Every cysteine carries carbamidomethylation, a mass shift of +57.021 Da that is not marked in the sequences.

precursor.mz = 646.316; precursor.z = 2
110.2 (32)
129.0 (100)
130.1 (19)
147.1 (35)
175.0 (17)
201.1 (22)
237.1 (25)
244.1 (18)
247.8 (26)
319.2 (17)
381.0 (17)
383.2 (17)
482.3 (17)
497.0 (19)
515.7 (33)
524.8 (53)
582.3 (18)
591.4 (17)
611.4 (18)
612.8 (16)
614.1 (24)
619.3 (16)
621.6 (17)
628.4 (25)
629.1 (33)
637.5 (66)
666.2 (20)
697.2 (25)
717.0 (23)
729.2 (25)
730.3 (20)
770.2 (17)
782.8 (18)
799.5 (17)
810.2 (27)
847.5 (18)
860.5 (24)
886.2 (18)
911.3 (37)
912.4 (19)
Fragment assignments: {"110.2": "H immonium", "129.0": "y1-H2O", "147.1": "y1", "244.1": "b2", "247.8": "y2", "319.2": "y3", "381.0": "b3", "482.3": "b4", "524.8": "y9++", "637.5": "precursor-H2O++", "810.2": "y7", "911.3": "y8", "912.4": "y8 isotope"}
Best hit: NEHTYQSLATK (prob. 0.99)
Molecular formula: C55H86N16O20
Calculated mass: 1290.6204 Da
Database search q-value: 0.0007

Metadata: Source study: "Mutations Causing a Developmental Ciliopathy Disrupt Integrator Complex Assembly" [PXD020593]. Species listed for the study: Drosophila melanogaster and Homo sapiens. For digestion, trypsin was used. MS/MS acquired on Orbitrap Fusion. The fragment scans are low resolution (about ±0.5 m/z).